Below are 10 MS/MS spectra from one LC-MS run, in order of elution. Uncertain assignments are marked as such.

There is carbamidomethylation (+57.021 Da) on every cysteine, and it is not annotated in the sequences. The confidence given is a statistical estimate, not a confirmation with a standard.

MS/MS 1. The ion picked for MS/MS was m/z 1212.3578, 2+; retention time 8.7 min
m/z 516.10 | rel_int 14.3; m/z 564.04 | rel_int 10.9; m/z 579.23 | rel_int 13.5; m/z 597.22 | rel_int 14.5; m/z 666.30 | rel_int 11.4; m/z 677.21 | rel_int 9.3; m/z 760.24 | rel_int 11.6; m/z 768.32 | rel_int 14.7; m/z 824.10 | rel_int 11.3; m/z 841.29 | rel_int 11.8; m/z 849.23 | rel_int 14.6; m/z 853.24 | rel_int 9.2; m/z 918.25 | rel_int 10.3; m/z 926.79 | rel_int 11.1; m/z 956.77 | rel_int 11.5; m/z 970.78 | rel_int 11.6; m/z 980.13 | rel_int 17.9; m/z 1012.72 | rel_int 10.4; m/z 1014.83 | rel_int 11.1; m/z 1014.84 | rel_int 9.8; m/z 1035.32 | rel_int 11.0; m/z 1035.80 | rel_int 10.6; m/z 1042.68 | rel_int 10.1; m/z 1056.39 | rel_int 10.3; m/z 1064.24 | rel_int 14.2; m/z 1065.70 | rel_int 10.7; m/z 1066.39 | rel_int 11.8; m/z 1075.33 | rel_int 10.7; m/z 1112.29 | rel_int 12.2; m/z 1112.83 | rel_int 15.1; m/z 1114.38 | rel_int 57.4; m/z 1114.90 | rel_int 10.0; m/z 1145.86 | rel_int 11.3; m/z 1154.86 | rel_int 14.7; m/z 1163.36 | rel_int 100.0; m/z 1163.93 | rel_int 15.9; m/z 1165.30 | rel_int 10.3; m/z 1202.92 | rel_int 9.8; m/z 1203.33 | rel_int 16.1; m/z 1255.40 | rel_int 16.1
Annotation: no ion series assigned
Proposed sequence: unassigned
Precursor neutral mass: 2422.701 Da

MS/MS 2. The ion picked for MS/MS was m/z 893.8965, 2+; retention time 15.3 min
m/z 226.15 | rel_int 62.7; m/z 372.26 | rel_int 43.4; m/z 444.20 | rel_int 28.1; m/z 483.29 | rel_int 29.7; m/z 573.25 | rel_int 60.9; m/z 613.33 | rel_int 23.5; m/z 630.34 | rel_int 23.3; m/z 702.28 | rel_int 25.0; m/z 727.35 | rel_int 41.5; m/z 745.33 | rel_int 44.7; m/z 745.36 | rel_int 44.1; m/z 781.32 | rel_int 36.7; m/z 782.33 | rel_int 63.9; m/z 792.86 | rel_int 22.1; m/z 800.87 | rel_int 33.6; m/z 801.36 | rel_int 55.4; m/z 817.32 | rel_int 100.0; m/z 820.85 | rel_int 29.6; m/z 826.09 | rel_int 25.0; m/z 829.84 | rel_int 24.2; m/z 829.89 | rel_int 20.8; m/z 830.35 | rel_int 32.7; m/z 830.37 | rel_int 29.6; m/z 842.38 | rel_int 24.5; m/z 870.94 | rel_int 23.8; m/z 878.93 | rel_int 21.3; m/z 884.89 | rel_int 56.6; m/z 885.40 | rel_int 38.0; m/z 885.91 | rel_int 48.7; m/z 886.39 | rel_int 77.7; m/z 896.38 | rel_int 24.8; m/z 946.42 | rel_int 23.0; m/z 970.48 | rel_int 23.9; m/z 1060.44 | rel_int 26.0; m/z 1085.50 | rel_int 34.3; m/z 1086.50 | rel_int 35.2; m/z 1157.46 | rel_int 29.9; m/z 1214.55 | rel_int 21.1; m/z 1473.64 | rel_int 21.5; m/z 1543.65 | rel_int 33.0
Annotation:
372.26  y3
630.34  y5
727.35  y6
842.38  y7
970.48  y8
1085.50  y9
1214.55  y10
800.87  y13^2
444.20  b4
573.25  b5
702.28  b6
817.32  b7
1060.44  b9
1157.46  b10
1543.65  b13
820.85  b14^2
226.15  y2-H2O
483.29  y4-H2O
613.33  y5-NH3
884.89  parent-H2O^2
885.40  parent-NH3^2
885.91  parent-NH3^2 M+1
1086.50  y9 M+1
Proposed sequence: GEKEEEDKDD[-18.0106]EEKPK (likely); else GEKEEEDKD[-18.0106]DEEKPK (long shot)
Precursor neutral mass: 1785.778 Da

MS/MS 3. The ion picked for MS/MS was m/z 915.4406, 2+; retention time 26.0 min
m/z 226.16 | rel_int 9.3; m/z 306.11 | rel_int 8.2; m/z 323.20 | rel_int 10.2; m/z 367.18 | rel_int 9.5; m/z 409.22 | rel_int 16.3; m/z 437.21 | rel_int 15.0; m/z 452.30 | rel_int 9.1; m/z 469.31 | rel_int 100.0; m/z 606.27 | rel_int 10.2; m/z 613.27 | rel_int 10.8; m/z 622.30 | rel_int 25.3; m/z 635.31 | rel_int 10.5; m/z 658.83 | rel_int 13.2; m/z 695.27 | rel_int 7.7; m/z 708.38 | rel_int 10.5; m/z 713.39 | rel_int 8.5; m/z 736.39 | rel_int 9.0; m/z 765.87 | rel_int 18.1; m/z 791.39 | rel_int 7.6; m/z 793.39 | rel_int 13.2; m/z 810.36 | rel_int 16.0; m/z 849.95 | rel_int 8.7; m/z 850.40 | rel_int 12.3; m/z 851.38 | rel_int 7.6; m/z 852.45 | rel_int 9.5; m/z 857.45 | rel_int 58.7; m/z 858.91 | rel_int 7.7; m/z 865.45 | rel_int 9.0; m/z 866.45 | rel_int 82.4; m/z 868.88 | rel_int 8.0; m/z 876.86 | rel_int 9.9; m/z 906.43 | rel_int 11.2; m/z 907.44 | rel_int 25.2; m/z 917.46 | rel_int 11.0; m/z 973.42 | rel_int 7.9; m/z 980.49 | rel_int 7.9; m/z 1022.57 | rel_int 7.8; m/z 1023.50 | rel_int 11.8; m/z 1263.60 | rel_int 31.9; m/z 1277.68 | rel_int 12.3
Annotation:
469.31  y4
810.36  y7
980.49  y9
765.87  y14^2
858.91  y16^2
437.21  b4
622.30  b6
850.40  b8
907.44  b9
1263.60  b13-H3PO4
793.39  b16-H3PO4^2
409.22  a4
866.45  parent-H3PO4^2
906.43  parent-H2O^2
Proposed sequence: LGEHGQLDGLSSS[+79.9663]PPKK (very likely); else LGEHGQLDGLS[+79.9663]SSPPKK (long shot)
Chemical formula: C75H125N22O29P | Precursor neutral mass: 1828.867 Da | Order not shown by the fragments: G2-E3, G5-Q6, L7-D8, S11-S13, P14-K17

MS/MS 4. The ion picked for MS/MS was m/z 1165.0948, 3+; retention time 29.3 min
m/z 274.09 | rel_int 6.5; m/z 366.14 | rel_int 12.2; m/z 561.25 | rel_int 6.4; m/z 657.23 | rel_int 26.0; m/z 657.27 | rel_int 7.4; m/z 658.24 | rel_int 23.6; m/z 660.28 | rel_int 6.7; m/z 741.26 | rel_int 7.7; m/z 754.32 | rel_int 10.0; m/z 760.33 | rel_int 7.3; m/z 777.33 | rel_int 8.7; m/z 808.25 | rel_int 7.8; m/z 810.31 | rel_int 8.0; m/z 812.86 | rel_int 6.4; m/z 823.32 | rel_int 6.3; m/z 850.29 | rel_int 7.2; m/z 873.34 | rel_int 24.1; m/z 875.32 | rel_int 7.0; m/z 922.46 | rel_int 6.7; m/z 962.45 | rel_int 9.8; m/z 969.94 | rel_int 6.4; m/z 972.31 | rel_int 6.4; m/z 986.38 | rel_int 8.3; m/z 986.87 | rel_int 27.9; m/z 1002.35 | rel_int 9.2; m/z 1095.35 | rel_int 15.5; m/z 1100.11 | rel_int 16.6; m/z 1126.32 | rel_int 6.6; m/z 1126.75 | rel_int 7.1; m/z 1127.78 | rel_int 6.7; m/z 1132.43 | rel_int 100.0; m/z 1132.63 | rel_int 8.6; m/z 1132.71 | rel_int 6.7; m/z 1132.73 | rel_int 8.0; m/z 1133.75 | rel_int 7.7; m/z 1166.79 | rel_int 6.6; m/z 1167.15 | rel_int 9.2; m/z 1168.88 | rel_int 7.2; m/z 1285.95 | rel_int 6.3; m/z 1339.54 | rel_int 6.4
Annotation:
657.23  y4
754.32  b7
873.34  b15^2
986.38  b17^2
1132.43  parent-H3PO4^3
Proposed sequence: RCPAPGDTQHS[+79.9663]EEAEPEPSQEAES[+79.9663]GS[+79.9663]WER (long shot); else RCPAPGDTQHS[+79.9663]EEAEPEPS[+79.9663]QEAES[+79.9663]GSWER (long shot); else RCPAPGDTQHS[+79.9663]EEAEPEPS[+79.9663]QEAESGS[+79.9663]WER (long shot); else RCPAPGDT[+79.9663]QHSEEAEPEPSQEAES[+79.9663]GS[+79.9663]WER (long shot)
Precursor neutral mass: 3492.263 Da

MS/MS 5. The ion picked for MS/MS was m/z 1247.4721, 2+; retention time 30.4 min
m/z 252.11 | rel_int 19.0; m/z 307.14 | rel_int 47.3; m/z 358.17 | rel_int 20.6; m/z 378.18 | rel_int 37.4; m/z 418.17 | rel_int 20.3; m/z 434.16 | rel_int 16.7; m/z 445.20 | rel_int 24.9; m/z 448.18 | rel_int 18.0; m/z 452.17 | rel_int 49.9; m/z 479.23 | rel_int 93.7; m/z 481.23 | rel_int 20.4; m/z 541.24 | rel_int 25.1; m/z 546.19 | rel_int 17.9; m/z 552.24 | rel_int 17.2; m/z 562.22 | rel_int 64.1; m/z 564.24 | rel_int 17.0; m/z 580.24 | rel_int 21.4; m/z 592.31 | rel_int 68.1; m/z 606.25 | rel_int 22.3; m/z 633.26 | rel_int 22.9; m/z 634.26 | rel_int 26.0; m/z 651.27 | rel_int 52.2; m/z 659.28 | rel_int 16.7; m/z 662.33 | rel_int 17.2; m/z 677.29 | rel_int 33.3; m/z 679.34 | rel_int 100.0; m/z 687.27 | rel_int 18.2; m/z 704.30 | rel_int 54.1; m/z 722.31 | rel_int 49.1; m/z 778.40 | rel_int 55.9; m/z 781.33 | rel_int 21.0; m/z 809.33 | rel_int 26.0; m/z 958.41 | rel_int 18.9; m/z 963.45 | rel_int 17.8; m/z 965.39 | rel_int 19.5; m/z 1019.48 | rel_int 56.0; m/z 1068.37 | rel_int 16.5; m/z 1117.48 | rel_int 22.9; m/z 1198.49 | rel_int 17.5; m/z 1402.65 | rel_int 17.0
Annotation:
592.31  y6
679.34  y7
778.40  b6
Proposed sequence: KCVDKFCS[+79.9663]DSSSDCGSSSGSVR picked at isotope +2 (long shot); else KCVDKFCSDS[+79.9663]SSDCGSSSGSVR picked at isotope +2 (long shot); else KCVDKFCSDSSS[+79.9663]DCGSSSGSVR picked at isotope +2 (long shot)
Precursor neutral mass: 2492.930 Da (M+2 peak)

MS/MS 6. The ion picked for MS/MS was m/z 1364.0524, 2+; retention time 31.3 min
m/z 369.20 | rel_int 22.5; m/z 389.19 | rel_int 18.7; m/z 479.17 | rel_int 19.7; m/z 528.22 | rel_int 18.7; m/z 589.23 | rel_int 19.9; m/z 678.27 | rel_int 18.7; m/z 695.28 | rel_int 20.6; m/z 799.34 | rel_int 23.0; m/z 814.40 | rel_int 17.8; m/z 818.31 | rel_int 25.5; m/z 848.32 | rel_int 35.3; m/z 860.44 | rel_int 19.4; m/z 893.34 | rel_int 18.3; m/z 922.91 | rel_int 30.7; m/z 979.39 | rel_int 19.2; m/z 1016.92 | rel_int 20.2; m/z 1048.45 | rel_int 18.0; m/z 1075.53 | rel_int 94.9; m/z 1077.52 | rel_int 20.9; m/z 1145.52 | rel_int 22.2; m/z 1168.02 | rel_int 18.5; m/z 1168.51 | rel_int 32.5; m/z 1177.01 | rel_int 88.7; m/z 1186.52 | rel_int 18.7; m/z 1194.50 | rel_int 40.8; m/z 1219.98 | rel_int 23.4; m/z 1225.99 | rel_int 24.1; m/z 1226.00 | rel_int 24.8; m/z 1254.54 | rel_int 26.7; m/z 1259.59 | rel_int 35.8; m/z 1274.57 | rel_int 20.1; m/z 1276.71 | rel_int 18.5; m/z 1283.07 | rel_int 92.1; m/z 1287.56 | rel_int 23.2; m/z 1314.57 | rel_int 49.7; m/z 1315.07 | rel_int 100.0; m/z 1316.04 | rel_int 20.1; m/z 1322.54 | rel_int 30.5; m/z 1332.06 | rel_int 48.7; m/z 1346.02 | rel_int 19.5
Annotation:
1075.53  y10
1226.00  y22^2
1259.59  y12-H2O
1177.01  y22-H3PO4^2
1314.57  parent-H3PO4^2
1315.07  parent-H3PO4^2 M+1
Proposed sequence: GSMPAYS[+79.9663]GNNM[+15.9949]DKSDSELNSEVAAR picked at isotope +1 (long shot); else GSM[+15.9949]PAYSGNNMDKS[+79.9663]DSELNSEVAAR picked at isotope +1 (long shot)
Precursor neutral mass: 2726.090 Da (M+1 peak)

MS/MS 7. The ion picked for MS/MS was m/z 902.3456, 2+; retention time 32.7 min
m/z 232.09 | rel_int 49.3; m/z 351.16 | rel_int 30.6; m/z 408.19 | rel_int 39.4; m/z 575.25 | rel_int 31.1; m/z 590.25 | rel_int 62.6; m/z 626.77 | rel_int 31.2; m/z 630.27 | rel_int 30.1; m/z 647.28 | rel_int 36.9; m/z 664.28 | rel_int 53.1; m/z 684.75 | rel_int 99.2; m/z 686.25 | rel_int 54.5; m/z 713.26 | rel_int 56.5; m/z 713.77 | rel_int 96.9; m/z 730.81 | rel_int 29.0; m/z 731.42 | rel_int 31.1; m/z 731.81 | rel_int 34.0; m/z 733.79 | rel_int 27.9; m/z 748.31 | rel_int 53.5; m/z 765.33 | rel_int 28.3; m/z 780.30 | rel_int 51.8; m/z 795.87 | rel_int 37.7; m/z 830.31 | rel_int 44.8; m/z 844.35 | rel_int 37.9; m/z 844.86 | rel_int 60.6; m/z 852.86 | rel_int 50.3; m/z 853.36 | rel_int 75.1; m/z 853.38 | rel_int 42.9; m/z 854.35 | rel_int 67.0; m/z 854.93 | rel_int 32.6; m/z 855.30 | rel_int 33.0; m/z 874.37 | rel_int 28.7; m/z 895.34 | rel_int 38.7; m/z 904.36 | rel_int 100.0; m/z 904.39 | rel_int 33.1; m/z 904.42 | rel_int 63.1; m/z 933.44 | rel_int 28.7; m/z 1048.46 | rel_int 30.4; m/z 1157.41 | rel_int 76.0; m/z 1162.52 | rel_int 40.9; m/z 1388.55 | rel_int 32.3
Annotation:
575.25  y5
1157.41  y10
684.75  y13^2
713.26  y14^2
830.31  y16^2
232.09  b3
590.25  b7
647.28  b8
904.36  b10
664.28  y14-H3PO4^2
853.36  parent-H3PO4^2
Proposed sequence: SGSFGPGGPCGTS[+79.9663]PMDGR (toss-up); else SGSFGPGGPCGT[+79.9663]SPMDGR (long shot)
Precursor neutral mass: 1802.677 Da

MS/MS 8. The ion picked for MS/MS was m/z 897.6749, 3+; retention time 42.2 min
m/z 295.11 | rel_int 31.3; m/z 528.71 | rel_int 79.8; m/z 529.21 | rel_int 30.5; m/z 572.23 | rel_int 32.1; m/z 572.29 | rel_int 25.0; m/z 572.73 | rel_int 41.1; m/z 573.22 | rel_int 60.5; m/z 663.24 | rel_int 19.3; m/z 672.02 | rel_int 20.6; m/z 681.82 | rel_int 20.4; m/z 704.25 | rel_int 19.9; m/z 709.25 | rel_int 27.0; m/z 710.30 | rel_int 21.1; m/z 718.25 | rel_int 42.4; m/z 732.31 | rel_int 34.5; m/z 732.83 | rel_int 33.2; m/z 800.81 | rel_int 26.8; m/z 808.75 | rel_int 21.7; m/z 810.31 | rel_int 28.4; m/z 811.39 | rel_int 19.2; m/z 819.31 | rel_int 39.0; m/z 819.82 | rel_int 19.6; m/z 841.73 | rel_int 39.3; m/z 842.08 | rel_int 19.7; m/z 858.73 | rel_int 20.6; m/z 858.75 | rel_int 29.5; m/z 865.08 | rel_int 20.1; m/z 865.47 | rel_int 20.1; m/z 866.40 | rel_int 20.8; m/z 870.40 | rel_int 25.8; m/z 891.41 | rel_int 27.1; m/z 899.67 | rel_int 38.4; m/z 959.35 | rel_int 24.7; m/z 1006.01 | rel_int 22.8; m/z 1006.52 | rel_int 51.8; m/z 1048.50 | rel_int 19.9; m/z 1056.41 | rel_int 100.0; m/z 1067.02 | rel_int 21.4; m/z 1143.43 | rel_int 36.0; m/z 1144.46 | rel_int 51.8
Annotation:
959.35  y7
1056.41  y8
528.71  y8^2
1143.43  y9
572.23  y9^2
572.73  y9^2 M+1
Proposed sequence: PEPPVS[+79.9663]GEMDDNSLSPEACYECK (toss-up); else PEPPVSGEMDDNS[+79.9663]LSPEACYECK (long shot)
Precursor neutral mass: 2690.003 Da

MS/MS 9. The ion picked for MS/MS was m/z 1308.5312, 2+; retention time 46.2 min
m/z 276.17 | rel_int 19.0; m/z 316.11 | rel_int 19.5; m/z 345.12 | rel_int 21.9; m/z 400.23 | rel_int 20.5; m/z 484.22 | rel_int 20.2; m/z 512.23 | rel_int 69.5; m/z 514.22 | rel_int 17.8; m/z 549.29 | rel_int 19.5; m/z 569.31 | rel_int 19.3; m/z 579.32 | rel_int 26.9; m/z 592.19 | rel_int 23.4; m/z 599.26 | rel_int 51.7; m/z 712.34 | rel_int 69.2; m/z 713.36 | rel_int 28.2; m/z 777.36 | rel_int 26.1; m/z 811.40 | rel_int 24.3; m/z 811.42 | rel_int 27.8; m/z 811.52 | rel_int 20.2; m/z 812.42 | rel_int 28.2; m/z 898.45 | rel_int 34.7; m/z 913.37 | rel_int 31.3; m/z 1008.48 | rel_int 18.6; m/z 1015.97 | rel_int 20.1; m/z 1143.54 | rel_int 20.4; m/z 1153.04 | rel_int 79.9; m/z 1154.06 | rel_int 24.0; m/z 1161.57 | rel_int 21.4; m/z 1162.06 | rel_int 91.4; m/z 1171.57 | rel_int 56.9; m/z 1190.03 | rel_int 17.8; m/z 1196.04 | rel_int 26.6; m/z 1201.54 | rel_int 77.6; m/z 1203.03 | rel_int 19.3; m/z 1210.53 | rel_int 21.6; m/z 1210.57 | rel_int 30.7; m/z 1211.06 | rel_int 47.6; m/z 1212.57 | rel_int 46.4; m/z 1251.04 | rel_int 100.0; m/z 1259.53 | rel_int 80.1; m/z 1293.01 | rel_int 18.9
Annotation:
777.36  y6
512.23  b5
599.26  b6
712.34  b7
811.42  b8
898.45  b9
1259.53  parent-H3PO4^2
Proposed sequence: HGSMVSLVSGAS[+79.9663]GYSATS[+79.9663]TSS[+79.9663]FKK (long shot); else HGSMVSLVSGAS[+79.9663]GYS[+79.9663]ATSTSS[+79.9663]FKK (long shot); else HGSMVSLVSGAS[+79.9663]GYSATSTS[+79.9663]S[+79.9663]FKK (long shot); else HGSMVSLVSGAS[+79.9663]GY[+79.9663]SATSTSS[+79.9663]FKK (long shot)
Precursor neutral mass: 2615.048 Da

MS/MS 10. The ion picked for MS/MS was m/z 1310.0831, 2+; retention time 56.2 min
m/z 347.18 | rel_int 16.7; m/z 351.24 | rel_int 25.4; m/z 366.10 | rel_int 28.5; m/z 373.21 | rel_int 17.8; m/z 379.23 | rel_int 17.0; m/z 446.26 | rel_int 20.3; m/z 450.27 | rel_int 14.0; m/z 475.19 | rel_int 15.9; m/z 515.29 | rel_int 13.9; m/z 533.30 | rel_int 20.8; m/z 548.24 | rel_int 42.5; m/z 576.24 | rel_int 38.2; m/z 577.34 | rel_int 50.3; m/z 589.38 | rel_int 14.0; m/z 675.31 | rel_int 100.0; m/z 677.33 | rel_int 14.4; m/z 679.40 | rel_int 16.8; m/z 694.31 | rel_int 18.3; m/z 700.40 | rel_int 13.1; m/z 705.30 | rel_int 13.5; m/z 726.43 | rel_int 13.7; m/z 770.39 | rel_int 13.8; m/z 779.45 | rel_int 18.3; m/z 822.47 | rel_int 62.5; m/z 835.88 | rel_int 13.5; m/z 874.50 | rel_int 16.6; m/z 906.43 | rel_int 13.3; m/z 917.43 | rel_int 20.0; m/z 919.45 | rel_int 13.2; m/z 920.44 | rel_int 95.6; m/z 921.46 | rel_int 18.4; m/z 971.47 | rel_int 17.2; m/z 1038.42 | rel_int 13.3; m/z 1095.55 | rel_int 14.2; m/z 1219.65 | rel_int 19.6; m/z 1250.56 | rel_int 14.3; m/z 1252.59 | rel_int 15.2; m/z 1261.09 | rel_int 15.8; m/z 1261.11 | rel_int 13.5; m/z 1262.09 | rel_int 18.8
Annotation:
446.26  y4
920.44  y8
366.10  b3
576.24  b5
675.31  b6
917.43  b8
822.47  y8-H3PO4
577.34  b6-H3PO4
1219.65  b12-H3PO4
548.24  a5
1261.09  parent-H3PO4^2
475.19  int. S[+79.9663]PPL
Proposed sequence: T[+79.9663]PSPLVLEGTIEQSS[+79.9663]PPLS[+79.9663]PTTK (toss-up); else TPS[+79.9663]PLVLEGTIEQSS[+79.9663]PPLS[+79.9663]PTTK (long shot); else T[+79.9663]PSPLVLEGTIEQS[+79.9663]SPPLS[+79.9663]PTTK (long shot)
Precursor neutral mass: 2618.152 Da

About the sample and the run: The sample was obtained from Homo sapiens. Digestion was done with trypsin. The measurements were made on autoflex.